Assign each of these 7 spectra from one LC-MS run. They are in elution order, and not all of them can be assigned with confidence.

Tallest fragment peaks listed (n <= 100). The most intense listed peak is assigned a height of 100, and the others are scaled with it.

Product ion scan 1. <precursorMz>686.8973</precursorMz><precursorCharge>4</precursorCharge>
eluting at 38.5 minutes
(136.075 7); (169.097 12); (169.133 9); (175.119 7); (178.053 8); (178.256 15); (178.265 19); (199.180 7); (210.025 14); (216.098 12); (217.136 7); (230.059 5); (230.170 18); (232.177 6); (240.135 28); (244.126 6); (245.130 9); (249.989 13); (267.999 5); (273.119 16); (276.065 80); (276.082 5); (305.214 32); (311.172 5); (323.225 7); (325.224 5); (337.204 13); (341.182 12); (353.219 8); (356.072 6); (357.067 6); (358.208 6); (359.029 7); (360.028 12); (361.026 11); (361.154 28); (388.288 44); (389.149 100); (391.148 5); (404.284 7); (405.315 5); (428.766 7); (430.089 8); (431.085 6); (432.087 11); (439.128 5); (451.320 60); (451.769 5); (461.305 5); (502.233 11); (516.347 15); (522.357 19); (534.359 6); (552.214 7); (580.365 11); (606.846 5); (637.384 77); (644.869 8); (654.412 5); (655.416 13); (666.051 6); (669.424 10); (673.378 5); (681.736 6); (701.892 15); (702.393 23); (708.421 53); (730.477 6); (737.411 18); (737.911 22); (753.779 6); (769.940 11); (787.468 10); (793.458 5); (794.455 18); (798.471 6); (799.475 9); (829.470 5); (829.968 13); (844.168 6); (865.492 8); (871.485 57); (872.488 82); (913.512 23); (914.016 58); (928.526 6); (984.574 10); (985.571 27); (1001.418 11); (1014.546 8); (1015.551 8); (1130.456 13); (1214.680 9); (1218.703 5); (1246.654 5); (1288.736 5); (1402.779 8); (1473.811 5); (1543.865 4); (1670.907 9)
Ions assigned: 305.214 (cleaved tag), 913.512 (y18++), 702.393 (y13++ M+1), 737.911 (y14++ M+1), 737.411 (y14++), 273.119 (b3), 701.892 (y13++), 216.098 (b2), 1402.779 (y13), 644.869 (y11++), 175.119 (y1), 673.378 (y12++), 451.769 (b6-NH3++), 1288.736 (y11), 829.470 (y16++), 1473.811 (y14)
Interpretation: TNGLTK[+304.2071]PAALAGGPAK[+304.2071]PGGTGGSR - probable, 90%
Precursor error: +0.4 ppm; Bonds covered: 9 of 23; Protein's organism: Mus musculus; Measured neutral mass: 2743.560 Da; Order taken from the database: T1-N2, L4-K6, P7-A8, A9-L10, P14-S23

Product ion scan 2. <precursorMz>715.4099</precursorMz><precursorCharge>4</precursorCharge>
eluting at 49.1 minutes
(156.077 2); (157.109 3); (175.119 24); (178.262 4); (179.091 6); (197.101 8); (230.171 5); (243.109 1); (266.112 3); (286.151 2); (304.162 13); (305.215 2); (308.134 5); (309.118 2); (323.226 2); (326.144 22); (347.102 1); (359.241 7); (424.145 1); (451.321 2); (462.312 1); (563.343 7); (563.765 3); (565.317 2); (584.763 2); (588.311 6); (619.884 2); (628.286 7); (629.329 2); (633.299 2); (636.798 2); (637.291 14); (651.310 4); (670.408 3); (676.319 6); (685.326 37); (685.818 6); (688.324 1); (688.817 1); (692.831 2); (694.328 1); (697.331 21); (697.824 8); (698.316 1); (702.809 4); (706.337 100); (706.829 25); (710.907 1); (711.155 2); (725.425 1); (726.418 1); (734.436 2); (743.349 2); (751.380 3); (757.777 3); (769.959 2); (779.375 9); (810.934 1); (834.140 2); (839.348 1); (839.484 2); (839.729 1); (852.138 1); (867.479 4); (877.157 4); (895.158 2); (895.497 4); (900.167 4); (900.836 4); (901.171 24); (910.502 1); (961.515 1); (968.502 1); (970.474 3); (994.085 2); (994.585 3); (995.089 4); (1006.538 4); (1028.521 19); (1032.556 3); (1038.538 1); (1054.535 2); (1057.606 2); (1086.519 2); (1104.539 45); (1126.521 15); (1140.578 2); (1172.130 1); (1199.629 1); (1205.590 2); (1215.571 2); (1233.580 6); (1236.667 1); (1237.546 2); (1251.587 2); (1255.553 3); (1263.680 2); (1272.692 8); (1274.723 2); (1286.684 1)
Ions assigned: 685.326 (y6-H2O), 175.119 (y1), 359.241 (y3), 563.343 (b5++), 588.311 (y5), 867.479 (y13++), 157.109 (y1-H2O), 670.408 (b7++), 757.777 (b13+++), 619.884 (b6++), 711.155 (prec-NH3++++), 305.215 (cleaved tag), 769.959 (b9++), 834.140 (b15+++), 734.436 (b8++), 968.502 (y15++), 710.907 (prec-H2O++++), 810.934 (y12++), 462.312 (b3++)
Interpretation: [+304.2071]-SK[+304.2071]VSDLTQAANK[+304.2071]N[+0.9840]NDALR - favoured, 65%; or [+304.2071]-SK[+304.2071]VSDLTQAAN[+0.9840]K[+304.2071]NNDALR - outside chance, 30%
Protein's organism: Mus musculus; Measured neutral mass: 2857.610 Da

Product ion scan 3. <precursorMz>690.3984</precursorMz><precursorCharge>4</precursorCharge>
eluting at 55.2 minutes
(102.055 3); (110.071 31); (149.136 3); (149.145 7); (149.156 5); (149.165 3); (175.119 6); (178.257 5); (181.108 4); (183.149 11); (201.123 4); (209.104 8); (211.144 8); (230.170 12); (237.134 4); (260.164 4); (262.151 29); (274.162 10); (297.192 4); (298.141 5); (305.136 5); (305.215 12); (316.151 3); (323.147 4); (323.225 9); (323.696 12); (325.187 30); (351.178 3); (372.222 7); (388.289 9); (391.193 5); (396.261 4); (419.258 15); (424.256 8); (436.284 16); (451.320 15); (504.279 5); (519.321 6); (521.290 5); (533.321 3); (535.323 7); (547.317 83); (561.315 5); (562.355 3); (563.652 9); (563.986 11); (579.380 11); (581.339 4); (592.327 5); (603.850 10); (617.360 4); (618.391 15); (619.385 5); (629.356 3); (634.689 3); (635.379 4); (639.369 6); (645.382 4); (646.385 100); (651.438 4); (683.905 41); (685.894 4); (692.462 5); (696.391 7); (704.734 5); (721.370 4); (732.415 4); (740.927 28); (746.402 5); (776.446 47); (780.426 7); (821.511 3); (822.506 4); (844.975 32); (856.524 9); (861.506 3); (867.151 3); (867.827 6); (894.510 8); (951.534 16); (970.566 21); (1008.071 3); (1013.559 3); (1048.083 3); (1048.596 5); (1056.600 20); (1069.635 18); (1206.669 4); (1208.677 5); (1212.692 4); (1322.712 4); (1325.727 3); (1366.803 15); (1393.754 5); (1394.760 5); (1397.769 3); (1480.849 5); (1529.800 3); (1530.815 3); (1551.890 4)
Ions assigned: 646.385 (b3), 547.317 (b2), 776.446 (y11++), 683.905 (y9++), 844.975 (y12++), 110.071 (immonium H), 325.187 (internal QVP), 262.151 (y2), 740.927 (y10++), 970.566 (b6), 1056.600 (y16++), 1069.635 (b7), 951.534 (y14++), 419.258 (b1), 618.391 (a3), 1366.803 (y9), 305.215 (cleaved tag), 183.149 (internal PI-CO), 563.986 (y12+++ M+1), 603.850 (b8++), 563.652 (y12+++), 856.524 (b5), 211.144 (internal PI), 209.104 (internal HA), 424.256 (internal VPIN), 894.510 (y13++), 780.426 (y6), 696.391 (b10++), 639.369 (b9++), 175.119 (y1), 519.321 (a2), 1480.849 (y10), 704.734 (y16+++), 504.279 (y4), 561.315 (internal PINVH), 391.193 (y3), 732.415 (y10-NH3++), 617.360 (y5), 1551.890 (y11), 323.147 (internal HAN), 635.379 (y8++), 181.108 (internal HA-CO), 237.134 (internal VH), 685.894 (prec-NH3++++), 102.055 (immonium E), 1008.071 (y15++), 351.178 (internal NVH), 634.689 (y14+++), 1048.083 (y16-NH3++), 629.356 (b3-NH3)
Interpretation: [+304.2071]-NQVPINVHANPGK[+304.2071]YIIESR picked at isotope +1 - secure, 99%
Bonds covered: 17 of 18; Protein's organism: Mus musculus; Measured neutral mass: 2757.564 Da (M+1 peak); Order taken from the database: G12-K13

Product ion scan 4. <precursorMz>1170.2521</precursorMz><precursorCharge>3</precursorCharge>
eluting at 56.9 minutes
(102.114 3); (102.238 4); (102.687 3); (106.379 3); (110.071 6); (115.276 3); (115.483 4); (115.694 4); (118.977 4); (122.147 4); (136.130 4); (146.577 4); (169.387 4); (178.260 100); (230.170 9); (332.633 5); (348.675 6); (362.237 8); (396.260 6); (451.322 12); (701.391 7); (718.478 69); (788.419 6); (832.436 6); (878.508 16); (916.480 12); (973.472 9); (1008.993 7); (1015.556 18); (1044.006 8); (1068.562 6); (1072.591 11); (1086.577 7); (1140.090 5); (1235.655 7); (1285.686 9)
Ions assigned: 718.478 (y4), 1015.556 (b9), 878.508 (y5), 916.480 (b8), 451.322 (y1), 1072.591 (y7), 1285.686 (b12), 1044.006 (b19++), 362.237 (b1), 1235.655 (y8), 701.391 (b5), 1086.577 (b10), 788.419 (b6), 110.071 (immonium H)
Interpretation: [+304.2071]-GPNGASAGVAAQHSQC[+57.0215]FAAWYGHC[+57.0215]PGLK[+304.2071] picked at isotope +1 - probable, 90%
Bonds covered: 13 of 27; Protein's organism: Mus musculus; Measured neutral mass: 3507.734 Da (M+1 peak); Order taken from the database: P2-A5, A7-G8, A11-Q12, H13-A19, G22-H23, P25-L27

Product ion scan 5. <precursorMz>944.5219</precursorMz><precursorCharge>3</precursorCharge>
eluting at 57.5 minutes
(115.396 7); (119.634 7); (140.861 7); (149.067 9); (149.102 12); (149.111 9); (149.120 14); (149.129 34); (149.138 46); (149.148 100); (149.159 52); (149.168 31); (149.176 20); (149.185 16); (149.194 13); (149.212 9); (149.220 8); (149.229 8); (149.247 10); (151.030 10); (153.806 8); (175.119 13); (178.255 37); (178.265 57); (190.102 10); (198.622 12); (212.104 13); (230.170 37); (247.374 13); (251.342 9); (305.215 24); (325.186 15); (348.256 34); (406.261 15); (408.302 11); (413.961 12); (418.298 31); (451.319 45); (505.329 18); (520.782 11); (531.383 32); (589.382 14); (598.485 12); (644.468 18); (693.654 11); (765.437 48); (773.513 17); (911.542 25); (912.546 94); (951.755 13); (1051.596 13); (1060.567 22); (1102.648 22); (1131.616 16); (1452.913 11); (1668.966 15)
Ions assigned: 765.437 (y7), 531.383 (b2), 418.298 (b1), 305.215 (cleaved tag), 1102.648 (b8), 1060.567 (y10), 644.468 (b3), 773.513 (b4), 1131.616 (y11), 175.119 (y1)
Interpretation: [+304.2071]-LLLENGASPNLATTAGHTPLHTAAR picked at isotope +1 - probable, 85%
Bonds covered: 9 of 24; Protein's organism: Mus musculus; Measured neutral mass: 2830.544 Da (M+1 peak); Order taken from the database: N5-S8, P9-T14, G16-T18, P19-A24

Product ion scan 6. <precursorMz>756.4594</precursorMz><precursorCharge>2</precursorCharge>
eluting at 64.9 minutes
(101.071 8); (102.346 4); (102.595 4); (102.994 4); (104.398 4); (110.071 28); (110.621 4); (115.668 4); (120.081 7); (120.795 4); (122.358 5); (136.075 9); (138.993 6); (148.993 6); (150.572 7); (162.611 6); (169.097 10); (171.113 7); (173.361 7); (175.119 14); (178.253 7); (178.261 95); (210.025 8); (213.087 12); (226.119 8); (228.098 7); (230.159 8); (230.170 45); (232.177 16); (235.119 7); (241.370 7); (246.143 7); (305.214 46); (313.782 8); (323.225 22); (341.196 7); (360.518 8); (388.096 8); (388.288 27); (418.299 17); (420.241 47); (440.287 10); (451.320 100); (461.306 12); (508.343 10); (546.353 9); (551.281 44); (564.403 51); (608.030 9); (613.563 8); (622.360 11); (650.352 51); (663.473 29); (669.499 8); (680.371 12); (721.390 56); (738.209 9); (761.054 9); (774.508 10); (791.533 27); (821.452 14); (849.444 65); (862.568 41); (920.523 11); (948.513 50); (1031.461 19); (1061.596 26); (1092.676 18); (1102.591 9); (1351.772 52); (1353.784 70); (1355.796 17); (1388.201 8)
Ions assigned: 451.320 (y1), 849.444 (b5), 721.390 (b4), 564.403 (y2), 650.352 (b3), 948.513 (b6), 420.241 (b1), 305.214 (cleaved tag), 551.281 (b2), 862.568 (y5), 663.473 (y3), 791.533 (y4), 1061.596 (b7), 1092.676 (y7), 821.452 (a5), 920.523 (a6), 622.360 (a3), 774.508 (y4-NH3), 101.071 (immonium Q), 171.113 (internal VA)
Interpretation: [+304.2071]-DMVAQVLK[+304.2071] - secure, 99%
Precursor error: +0.3 ppm; Bonds covered: 7 of 7; Protein's organism: Mus musculus; Measured neutral mass: 1510.904 Da; Order taken from the database: none

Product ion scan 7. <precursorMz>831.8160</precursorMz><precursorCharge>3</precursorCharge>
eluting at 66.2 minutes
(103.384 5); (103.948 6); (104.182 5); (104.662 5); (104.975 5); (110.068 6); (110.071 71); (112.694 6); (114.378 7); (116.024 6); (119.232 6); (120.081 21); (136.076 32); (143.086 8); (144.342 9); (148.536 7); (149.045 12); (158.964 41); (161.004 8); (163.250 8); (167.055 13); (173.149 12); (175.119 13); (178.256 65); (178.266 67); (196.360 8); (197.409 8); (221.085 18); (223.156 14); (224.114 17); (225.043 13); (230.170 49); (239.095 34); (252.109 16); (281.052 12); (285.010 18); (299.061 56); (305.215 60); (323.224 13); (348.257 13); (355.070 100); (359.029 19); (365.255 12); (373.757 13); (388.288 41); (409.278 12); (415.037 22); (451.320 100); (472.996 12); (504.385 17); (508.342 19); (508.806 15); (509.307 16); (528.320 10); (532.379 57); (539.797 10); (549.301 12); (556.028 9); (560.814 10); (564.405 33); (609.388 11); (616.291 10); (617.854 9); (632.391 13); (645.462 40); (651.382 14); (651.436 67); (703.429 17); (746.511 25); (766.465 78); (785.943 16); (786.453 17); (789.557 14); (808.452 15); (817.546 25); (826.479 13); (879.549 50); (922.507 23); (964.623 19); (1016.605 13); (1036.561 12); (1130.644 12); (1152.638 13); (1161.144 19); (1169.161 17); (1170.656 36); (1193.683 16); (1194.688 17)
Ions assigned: 451.320 (y1), 766.465 (y4), 110.071 (immonium H), 651.436 (y3), 305.215 (cleaved tag), 532.379 (b2), 879.549 (y5), 645.462 (b3), 564.405 (y2), 817.546 (b5), 746.511 (b4), 120.081 (immonium F), 964.623 (b6), 1194.688 (b8 M+1), 504.385 (a2), 509.307 (y6++ M+1), 1193.683 (b8), 508.806 (y6++), 789.557 (a5), 1016.605 (y6), 373.757 (b4++), 409.278 (b5++), 1130.644 (y7)
Interpretation: K[+304.2071]VITAFNDGLNHLDSLK[+304.2071] - secure, 99%
Precursor error: +0.5 ppm; Bonds covered: 13 of 16; Measured neutral mass: 2492.426 Da; Order taken from the database: K1-V2, N7-D8, G9-L10

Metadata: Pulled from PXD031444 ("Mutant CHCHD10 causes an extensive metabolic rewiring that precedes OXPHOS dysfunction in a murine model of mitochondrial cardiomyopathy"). The sample derives from Mus musculus. Experimental condition: material: heart. Digestion was done with trypsin. Peptides were fragmented with HCD and the spectra were recorded on Orbitrap Fusion Lumos.